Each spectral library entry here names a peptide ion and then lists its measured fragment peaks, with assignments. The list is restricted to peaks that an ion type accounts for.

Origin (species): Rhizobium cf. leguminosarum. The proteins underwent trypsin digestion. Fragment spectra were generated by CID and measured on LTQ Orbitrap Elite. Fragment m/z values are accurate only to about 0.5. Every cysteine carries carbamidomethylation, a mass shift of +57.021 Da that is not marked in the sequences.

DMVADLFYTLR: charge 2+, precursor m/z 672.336
552.20[100.0] <y4>
699.26[98.2] <y5>
998.53[89.0] <y8>
999.52[70.9] <y8 13C>
792.23[59.0] <b7>
927.45[58.7] <y7>
663.27[50.9] <precursor-18^2>
345.98[43.0] <b3>
645.25[40.2] <b6>
928.37[39.6] <y7 13C>
389.14[38.2] <y3>
793.25[36.1] <b7 13C>
1097.53[36.0] <y9>
549.68[35.9] <y9^2>
246.92[34.0] <b2>
812.36[30.7] <y6>
955.42[26.5] <b8>
700.28[23.6] <y5 13C>
1098.56[21.6] <y9 13C>
417.10[18.5] <b4>
1151.38[17.7] <b10-18>
956.33[17.6] <b8 13C>
553.12[17.2] <y4 13C>
1056.40[14.7] <b9>
646.12[14.3] <b6 13C>
813.36[11.7] <y6 13C>
1057.37[11.4] <b9 13C>
ID confidence: secure

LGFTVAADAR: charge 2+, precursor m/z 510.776
503.04[100.0] <y5>
501.55[88.5] <precursor-18^2>
602.18[48.7] <y6>
500.10[47.7] <b5-18>
432.03[40.1] <y4>
425.51[35.7] <y8^2>
703.26[30.9] <y7>
245.87[29.5] <y2>
518.04[20.3] <b5>
589.10[18.0] <b6>
504.03[18.0] <y5 13C>
419.00[16.6] <b4>
571.16[13.1] <b6-18>
360.98[12.9] <y3>
775.27[12.0] <b8>
490.09[11.2] <a5>
317.94[10.4] <b3>
401.00[10.1] <b4-18>
660.21[8.2] <b7>
850.27[7.7] <y8>
603.16[7.2] <y6 13C>
704.15[6.0] <y7 13C>
642.18[5.0] <b7-18>
561.18[4.9] <a6>
757.25[4.6] <b8-18>
391.02[4.6] <a4>
907.22[4.2] <y9>
ID confidence: secure

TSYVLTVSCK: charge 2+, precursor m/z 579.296
570.68[100.0] <precursor-18^2>
707.35[66.8] <y6>
594.20[54.5] <y5>
394.03[41.5] <y3>
969.47[40.2] <y8>
806.36[40.2] <y7>
451.14[25.7] <b4>
334.02[24.5] <b3-18>
493.16[23.9] <y4>
485.18[20.1] <y8^2>
352.02[17.7] <b3>
708.27[17.3] <y6 13C>
564.20[16.5] <b5>
746.36[15.2] <b7-18>
595.19[11.6] <y5 13C>
807.34[11.5] <y7 13C>
970.45[10.2] <y8 13C>
546.19[9.9] <b5-18>
423.17[9.1] <a4>
647.22[7.2] <b6-18>
665.28[7.0] <b6>
307.00[7.0] <y2>
764.31[6.4] <b7>
565.27[5.3] <b5 13C>
394.96[4.6] <y3 13C>
ID confidence: secure

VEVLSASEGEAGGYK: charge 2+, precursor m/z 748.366
1055.40[100.0] <y11>
897.35[85.5] <y9>
968.39[53.0] <y10>
681.28[45.7] <y7>
1168.56[39.5] <y12>
634.38[30.4] <y13^2>
328.00[29.0] <b3>
898.37[27.8] <y9 13C>
1056.40[26.7] <y11 13C>
739.33[25.9] <precursor-18^2>
810.35[24.6] <y8>
969.42[19.2] <y10 13C>
495.16[18.7] <y5>
1267.63[16.8] <y13>
1169.54[15.6] <y12 13C>
625.26[14.8] <y13-18^2>
599.27[14.7] <b6>
815.36[13.6] <b8>
424.15[12.2] <y4>
528.19[11.1] <b5 or y11^2>
1268.63[10.3] <y13 13C>
581.26[10.3] <b6-18>
1072.46[10.3] <b11>
510.20[10.1] <b5-18>
624.26[9.8] <y6>
1037.41[9.6] <y11-18>
441.17[9.4] <b4>
682.19[8.3] <y7 13C>
1001.43[8.2] <b10>
797.38[8.1] <b8-18>
1349.57[7.6] <b14>
811.28[6.6] <y8 13C>
686.26[6.4] <b7>
668.23[5.6] <b7-18>
1350.58[5.5] <b14 13C>
1150.53[5.2] <y12-18>
1129.53[5.2] <b12>
ID confidence: secure

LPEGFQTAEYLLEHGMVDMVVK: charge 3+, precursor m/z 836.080
798.69[100.0] <y21^3>
1084.51[23.1] <y19^2>
1016.37[18.7] <b18^2>
1148.53[18.5] <y20^2>
878.38[18.3] <y8>
918.37[14.5] <y16^2>
1015.38[10.7] <y9>
982.32[10.7] <y17^2>
1131.01[9.9] <b20^2>
973.45[9.9] <b9>
867.93[9.7] <y15^2>
1055.43[9.4] <y18^2>
476.16[9.3] <y4>
814.84[7.7] <b14^2>
1144.42[6.2] <y10>
1197.05[5.0] <y21^2>
1081.45[5.0] <b19^2>
879.25[4.8] <y8 13C>
1136.52[4.5] <b10>
821.44[4.1] <y7>
ID confidence: secure